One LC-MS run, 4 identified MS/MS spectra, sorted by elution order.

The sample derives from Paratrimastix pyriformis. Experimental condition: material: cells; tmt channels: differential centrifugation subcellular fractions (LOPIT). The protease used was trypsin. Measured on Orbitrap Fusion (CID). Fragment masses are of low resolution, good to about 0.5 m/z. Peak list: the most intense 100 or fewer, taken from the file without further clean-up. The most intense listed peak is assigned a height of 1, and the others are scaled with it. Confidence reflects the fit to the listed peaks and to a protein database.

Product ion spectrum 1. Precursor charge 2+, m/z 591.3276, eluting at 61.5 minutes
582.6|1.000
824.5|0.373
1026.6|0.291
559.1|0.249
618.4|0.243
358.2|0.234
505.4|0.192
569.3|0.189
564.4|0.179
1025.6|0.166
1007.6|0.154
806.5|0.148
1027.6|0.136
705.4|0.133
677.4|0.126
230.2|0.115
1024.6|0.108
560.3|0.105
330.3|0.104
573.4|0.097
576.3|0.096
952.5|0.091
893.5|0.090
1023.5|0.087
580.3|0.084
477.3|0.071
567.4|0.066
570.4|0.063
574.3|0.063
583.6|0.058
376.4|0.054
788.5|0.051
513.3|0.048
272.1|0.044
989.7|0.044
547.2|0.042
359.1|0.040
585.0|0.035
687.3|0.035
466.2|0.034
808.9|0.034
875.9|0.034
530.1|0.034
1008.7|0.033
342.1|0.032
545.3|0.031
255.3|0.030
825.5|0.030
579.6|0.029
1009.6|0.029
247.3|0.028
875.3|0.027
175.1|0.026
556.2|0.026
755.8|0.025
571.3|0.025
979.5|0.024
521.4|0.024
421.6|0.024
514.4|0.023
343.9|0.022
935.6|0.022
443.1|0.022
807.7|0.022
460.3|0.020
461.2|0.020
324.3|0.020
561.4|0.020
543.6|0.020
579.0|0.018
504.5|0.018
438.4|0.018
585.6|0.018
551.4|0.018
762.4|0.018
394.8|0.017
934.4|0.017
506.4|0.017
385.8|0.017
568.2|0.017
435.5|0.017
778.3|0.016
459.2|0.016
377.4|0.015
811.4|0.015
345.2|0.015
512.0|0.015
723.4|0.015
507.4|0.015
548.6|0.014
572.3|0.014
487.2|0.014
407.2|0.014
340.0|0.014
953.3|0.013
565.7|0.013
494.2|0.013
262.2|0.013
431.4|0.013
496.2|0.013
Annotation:
| m/z | ion |
|---|---|
| 175.1 | y1 |
| 230.2 | y4-H2O(2+) |
| 272.1 | y2-NH3 |
| 330.3 | a1 |
| 358.2 | b1 |
| 359.1 | b1 iso1 |
| 460.3 | y4-NH3 |
| 505.4 | b2 |
| 506.4 | b2 iso1 |
| 547.2 | y5-NH3 |
| 564.4 | y5 |
| 582.6 | parent-H2O(2+) |
| 618.4 | b3 |
| 677.4 | y6 |
| 687.3 | b4-H2O |
| 705.4 | b4 |
| 788.5 | b5-H2O |
| 806.5 | b5 |
| 824.5 | y7 |
| 825.5 | y7 iso1 |
| 893.5 | b6 |
| 1007.6 | b7 |
| 1008.7 | b7 iso1 |
Call: (+229.16)-QFLSTSNR
Posterior probability: 99%

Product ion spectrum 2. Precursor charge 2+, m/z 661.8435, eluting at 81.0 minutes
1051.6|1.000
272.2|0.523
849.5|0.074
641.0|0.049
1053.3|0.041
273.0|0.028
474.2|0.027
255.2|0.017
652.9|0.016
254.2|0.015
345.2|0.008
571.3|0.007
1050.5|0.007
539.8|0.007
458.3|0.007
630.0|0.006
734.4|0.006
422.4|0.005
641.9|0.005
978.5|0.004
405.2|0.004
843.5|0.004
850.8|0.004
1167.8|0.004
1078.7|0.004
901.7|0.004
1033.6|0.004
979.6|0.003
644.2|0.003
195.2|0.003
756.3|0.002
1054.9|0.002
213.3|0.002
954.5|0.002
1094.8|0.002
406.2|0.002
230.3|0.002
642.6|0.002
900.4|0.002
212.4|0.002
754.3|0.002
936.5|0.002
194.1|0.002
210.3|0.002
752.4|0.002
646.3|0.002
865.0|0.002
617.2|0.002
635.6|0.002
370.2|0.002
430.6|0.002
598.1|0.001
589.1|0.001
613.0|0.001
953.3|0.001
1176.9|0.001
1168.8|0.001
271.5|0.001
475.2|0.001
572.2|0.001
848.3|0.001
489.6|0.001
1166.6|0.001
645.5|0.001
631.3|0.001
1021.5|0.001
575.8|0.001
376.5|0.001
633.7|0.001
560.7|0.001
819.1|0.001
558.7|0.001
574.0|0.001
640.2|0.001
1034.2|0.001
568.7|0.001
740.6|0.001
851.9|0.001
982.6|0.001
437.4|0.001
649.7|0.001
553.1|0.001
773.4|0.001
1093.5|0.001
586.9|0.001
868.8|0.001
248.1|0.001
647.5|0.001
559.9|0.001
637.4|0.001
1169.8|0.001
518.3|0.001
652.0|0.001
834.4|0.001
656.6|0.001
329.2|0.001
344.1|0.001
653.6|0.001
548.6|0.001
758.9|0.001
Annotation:
| m/z | ion |
|---|---|
| 272.2 | y2 |
| 474.2 | y4 |
| 475.2 | y4 iso1 |
| 849.5 | b5 |
| 1051.6 | b7 |
Call: (+229.16)-DILYDSDPR
Posterior probability: 90%

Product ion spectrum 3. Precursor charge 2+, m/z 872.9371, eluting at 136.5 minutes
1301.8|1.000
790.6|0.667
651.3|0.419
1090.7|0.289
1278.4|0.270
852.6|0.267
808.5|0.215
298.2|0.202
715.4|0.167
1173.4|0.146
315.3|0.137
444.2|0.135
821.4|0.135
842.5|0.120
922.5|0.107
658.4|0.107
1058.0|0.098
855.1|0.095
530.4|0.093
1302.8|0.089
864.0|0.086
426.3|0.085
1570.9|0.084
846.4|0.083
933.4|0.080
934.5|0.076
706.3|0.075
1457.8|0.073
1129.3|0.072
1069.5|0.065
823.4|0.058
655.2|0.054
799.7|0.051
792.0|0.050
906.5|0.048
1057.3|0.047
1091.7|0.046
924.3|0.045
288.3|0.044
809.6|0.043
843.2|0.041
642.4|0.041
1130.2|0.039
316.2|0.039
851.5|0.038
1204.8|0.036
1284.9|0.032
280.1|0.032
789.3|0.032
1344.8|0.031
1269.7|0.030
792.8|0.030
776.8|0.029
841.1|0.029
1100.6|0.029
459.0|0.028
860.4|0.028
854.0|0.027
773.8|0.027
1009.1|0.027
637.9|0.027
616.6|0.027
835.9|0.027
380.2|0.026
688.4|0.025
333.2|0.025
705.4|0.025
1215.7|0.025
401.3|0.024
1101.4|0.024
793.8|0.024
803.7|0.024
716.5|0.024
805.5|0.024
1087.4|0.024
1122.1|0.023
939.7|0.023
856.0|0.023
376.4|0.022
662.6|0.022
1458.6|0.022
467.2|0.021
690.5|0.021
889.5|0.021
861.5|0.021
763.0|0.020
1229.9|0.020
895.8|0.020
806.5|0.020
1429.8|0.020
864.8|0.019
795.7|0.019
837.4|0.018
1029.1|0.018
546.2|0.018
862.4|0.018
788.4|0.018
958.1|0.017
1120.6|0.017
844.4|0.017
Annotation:
| m/z | ion |
|---|---|
| 288.3 | y2 |
| 298.2 | b2-H2O |
| 316.2 | b2 |
| 401.3 | y3 |
| 426.3 | b3-H2O |
| 444.2 | b3 |
| 530.4 | y4 |
| 651.3 | y11(2+) |
| 655.2 | b5 |
| 658.4 | y5 |
| 715.4 | y12(2+) |
| 805.5 | b7-H2O |
| 808.5 | y13(2+) |
| 821.4 | y6 |
| 823.4 | b7 |
| 864.0 | parent-H2O(2+) |
| 906.5 | b8-H2O |
| 922.5 | y7 |
| 1069.5 | b9-H2O |
| 1087.4 | b9 |
| 1090.7 | y9 |
| 1091.7 | y9 iso1 |
| 1204.8 | y10 |
| 1215.7 | b10 |
| 1301.8 | y11 |
| 1302.8 | y11 iso1 |
| 1344.8 | b11 |
| 1457.8 | b12 |
| 1458.6 | b12 iso1 |
| 1570.9 | b13 |
Call: (+42.01)-SWQPNPATYQEILR
Posterior probability: 99%

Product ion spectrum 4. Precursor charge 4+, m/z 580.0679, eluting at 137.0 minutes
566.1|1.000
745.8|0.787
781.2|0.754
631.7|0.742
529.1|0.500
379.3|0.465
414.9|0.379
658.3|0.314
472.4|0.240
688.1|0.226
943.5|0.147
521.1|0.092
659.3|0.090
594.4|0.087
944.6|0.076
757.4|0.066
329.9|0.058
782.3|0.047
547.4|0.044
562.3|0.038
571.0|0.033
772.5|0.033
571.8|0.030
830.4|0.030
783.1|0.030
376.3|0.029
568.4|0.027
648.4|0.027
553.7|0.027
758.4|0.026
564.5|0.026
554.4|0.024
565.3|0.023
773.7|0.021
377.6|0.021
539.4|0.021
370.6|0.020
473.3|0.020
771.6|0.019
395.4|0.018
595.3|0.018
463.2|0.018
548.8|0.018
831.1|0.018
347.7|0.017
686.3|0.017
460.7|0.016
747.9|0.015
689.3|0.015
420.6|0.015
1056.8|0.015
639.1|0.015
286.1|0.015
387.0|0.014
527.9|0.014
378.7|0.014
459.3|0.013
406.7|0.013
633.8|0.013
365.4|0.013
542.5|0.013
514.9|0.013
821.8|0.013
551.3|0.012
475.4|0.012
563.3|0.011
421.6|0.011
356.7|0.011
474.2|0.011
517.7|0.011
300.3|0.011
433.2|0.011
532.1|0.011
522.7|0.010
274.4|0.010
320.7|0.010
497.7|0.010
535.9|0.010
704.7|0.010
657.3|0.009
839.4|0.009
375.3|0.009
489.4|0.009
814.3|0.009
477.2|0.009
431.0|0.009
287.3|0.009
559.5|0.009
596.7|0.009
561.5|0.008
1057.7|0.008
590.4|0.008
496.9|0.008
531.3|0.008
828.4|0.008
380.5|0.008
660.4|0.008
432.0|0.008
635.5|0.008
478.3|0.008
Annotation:
| m/z | ion |
|---|---|
| 376.3 | y1 |
| 379.3 | b6(2+) |
| 414.9 | b7(2+) or b3 |
| 472.4 | b8(2+) |
| 521.1 | y11(3+) |
| 529.1 | b9(2+) |
| 539.4 | y2 |
| 566.1 | y7(2+) |
| 594.4 | b10(2+) |
| 631.7 | y8(2+) |
| 658.3 | b5 |
| 659.3 | b5 iso1 |
| 688.1 | y9(2+) |
| 745.8 | y10(2+) |
| 757.4 | b6 |
| 758.4 | b6 iso1 |
| 781.2 | y11(2+) |
| 830.4 | y12(2+) |
| 943.5 | b8 |
| 944.6 | b8 iso1 |
Call: (+229.16)-GGADQVADLMPLMHLYK(+229.16)
Posterior probability: 99%